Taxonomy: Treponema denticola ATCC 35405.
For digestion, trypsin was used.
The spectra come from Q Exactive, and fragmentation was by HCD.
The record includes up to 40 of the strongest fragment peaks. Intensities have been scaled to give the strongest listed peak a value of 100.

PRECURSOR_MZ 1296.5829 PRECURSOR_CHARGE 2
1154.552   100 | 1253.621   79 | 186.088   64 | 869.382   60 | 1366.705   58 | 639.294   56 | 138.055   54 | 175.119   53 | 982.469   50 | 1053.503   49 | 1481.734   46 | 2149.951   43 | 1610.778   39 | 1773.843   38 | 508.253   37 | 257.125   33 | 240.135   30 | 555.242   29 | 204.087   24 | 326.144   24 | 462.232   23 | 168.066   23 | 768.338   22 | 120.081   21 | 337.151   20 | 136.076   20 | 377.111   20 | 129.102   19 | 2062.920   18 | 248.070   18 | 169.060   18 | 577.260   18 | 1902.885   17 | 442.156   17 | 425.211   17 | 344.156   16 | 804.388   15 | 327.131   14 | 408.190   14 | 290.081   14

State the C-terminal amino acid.
R, arginine.

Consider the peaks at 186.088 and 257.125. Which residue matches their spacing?
The spacing comes out at 71.037. That corresponds to alanine (A), residue mass 71.037.

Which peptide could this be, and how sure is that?
GQASVSC(+57.02)EYEDIVTALTEMGFER
Certainty: very high

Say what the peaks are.
* 120.08 = imm F
* 136.08 = imm Y
* 169.06 = b2-NH3+
* 175.12 = y1+
* 186.09 = b2+
* 248.07 = SC(+57.02) internal
* 257.13 = b3+
* 290.08 = C(+57.02)E internal
* 326.14 = b4-H2O+
* 327.13 = b4-NH3+
* 344.16 = b4+
* 377.11 = SC(+57.02)E internal
* 425.21 = b5-H2O+
* 508.25 = y4+
* 639.29 = y5+
* 768.34 = y6+
* 869.38 = y7+
* 982.47 = y8+
* 1053.50 = y9+
* 1154.55 = y10+
* 1253.62 = y11+
* 1366.71 = y12+
* 1481.73 = y13+
* 1610.78 = y14+
* 1773.84 = y15+
* 1902.89 = y16+
* 2062.92 = y17+
* 2149.95 = y18+

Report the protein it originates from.
Holliday junction branch migration complex subunit RuvA (ruvA, Q73LJ9), residues 142 to 164.